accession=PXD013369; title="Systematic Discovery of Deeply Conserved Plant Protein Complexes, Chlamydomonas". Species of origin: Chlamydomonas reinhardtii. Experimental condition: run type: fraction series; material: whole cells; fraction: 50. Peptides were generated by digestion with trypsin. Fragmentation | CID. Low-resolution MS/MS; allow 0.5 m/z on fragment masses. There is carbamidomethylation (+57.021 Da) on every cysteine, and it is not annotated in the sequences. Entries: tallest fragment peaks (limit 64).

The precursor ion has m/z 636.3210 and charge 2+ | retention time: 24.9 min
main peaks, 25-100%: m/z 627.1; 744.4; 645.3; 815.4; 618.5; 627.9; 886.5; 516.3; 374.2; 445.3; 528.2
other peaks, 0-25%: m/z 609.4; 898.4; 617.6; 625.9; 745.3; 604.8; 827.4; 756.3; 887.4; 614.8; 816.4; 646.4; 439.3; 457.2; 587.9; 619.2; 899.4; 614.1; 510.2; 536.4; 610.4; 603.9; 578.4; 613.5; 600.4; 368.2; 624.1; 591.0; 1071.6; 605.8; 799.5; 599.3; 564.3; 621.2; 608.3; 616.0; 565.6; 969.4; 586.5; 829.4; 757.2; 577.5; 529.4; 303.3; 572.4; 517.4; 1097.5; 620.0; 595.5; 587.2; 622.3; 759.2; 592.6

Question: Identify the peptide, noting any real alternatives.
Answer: AEGGAAAVEAAAQR (confident)

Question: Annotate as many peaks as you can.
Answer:
- 303.3: y2
- 374.2: y3
- 445.3: y4
- 516.3: y5
- 645.3: y6
- 744.4: y7
- 815.4: y8
- 886.5: y9
- 1071.6: y12
- 536.4: y12 2+
- 457.2: b6
- 528.2: b7
- 756.3: b9
- 827.4: b10
- 898.4: b11
- 969.4: b12
- 1097.5: b13
- 368.2: b5-H2O
- 439.3: b6-H2O
- 510.2: b7-H2O
- 609.4: b8-H2O
- 599.3: a8
- 627.1: parent-H2O 2+
- 517.4: y5 M+1
- 529.4: b7 M+1
- 610.4: b8-H2O M+1
- 646.4: y6 M+1
- 745.3: y7 M+1
- 757.2: b9 M+1
- 816.4: y8 M+1
- 887.4: y9 M+1
- 899.4: b11 M+1

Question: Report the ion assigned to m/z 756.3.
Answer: The signal at m/z 756.3 corresponds to b9, namely the first 9 residues (AEGGAAAVE), charge 1+.

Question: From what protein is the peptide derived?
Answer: non-specific serine/threonine protein kinase (CHLRE_11g467568v5, A0A2K3D7A2), residues 284 to 297.

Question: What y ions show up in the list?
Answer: y2, y3, y4, y5, y6, y7, y8, y9 and y12.